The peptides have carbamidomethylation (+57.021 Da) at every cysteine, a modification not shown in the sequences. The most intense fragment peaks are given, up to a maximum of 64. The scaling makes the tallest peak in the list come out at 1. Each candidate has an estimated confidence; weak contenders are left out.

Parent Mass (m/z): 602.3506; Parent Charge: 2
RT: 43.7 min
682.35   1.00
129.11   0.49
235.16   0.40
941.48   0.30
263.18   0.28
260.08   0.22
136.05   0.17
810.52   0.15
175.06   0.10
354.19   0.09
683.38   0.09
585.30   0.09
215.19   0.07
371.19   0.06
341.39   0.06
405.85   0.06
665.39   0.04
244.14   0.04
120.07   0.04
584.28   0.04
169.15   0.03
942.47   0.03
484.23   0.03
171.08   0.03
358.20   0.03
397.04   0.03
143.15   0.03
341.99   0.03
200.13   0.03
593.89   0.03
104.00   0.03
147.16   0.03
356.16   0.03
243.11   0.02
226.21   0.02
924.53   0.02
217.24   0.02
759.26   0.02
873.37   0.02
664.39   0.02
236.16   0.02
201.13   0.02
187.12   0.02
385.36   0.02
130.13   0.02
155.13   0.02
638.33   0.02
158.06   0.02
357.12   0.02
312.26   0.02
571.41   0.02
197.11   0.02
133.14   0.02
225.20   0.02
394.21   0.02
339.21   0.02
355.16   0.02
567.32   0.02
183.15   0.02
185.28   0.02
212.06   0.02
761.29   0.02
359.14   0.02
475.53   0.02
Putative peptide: YVMKPTLPVR - 99%
PTMs: none; Molecular formula: C56H94N14O13S; Calculated mass: 1202.6846 Da; Precursor mass error: +1.7 ppm; Intensity explained: 59%; Bonds covered: 7 of 9; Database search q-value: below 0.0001; Order not fixed by the main ion series: Y1-V2, P8-V9
Peak annotations: 682.35 [y6+], 235.16 [a2+], 941.48 [y8+], 263.18 [b2+], 810.52 [y7+], 175.06 [y1+], 354.19 [y3-NH3+], 683.38 [y6+ 13C], 585.30 [y5+], 371.19 [y3+], 405.85 [y7++], 665.39 [y6-NH3+], 942.47 [y8+ 13C], 484.23 [y4+], 104.00 [imm. M], 924.53 [y8-NH3+], 664.39 [y6-H2O+], 355.16 [y3-NH3+ 13C]

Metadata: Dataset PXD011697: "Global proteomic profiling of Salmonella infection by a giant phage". The material is from Salmonella phage SPN3US. Experimental condition: material: cells; medium: M9CA medium with glucose. Proteins were cut into peptides with trypsin. For these measurements the instrument was Orbitrap Fusion Lumos. Fragment masses are of low resolution, good to about 0.5 m/z.